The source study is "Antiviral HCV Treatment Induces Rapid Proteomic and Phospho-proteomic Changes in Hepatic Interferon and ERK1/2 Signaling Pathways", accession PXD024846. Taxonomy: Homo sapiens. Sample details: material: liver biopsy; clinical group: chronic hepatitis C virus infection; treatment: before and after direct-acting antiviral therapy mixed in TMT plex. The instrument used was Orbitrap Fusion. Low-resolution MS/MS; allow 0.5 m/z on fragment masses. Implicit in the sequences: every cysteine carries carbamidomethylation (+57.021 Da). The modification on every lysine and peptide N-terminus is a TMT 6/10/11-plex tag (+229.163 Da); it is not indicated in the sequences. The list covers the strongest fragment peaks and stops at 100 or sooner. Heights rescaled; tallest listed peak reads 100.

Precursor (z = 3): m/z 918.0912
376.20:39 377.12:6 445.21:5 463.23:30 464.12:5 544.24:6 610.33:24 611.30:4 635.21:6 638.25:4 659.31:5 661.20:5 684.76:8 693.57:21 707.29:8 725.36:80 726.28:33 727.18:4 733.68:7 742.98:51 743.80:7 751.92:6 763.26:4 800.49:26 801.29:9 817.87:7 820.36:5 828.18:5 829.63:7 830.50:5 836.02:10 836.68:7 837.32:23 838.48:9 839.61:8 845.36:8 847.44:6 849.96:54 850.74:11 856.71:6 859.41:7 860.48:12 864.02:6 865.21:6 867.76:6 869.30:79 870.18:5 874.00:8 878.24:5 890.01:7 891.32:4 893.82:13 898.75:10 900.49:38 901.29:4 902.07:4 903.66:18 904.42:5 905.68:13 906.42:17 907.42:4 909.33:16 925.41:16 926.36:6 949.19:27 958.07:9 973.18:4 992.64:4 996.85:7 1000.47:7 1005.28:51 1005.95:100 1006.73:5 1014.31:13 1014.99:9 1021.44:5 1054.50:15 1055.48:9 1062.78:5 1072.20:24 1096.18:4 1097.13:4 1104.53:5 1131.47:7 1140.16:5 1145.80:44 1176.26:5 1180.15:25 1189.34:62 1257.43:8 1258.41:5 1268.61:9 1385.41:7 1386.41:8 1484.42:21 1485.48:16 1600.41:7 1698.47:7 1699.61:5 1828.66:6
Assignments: 376.20 -> y1; 377.12 -> y1 isotope; 445.21 -> y2-H2O; 463.23 -> y2; 464.12 -> y2 isotope; 544.24 -> b3; 610.33 -> y3; 611.30 -> y3 isotope; 693.57 -> b10++ or b11-H3PO4++; 707.29 -> y4-H2O; 725.36 -> y4; 726.28 -> y4 isotope; 742.98 -> b11++; 800.49 -> b12++; 820.36 -> y5-H2O; 849.96 -> b13++; 909.33 -> b15-H3PO4++; 925.41 -> y6; 926.36 -> y6 isotope; 958.07 -> b15++; 1005.28 -> b16-H2O++; 1014.31 -> b16++; 1021.44 -> y16++; 1054.50 -> y7; 1055.48 -> y7 isotope; 1072.20 -> b17++; 1140.16 -> b19-H3PO4++; 1145.80 -> b18++; 1180.15 -> b19-H2O++; 1189.34 -> b19++; 1257.43 -> b9; 1258.41 -> b9 isotope; 1268.61 -> y9; 1385.41 -> b10; 1484.42 -> b11; 1485.48 -> b11 isotope
Top hit: GQES[Phospho]SSDQEQVDVESIDFSK, probability 50%; GQESS[Phospho]SDQEQVDVESIDFSK, probability 30%; GQESSS[Phospho]DQEQVDVESIDFSK, probability 15%
Measured neutral mass: 2751.252 Da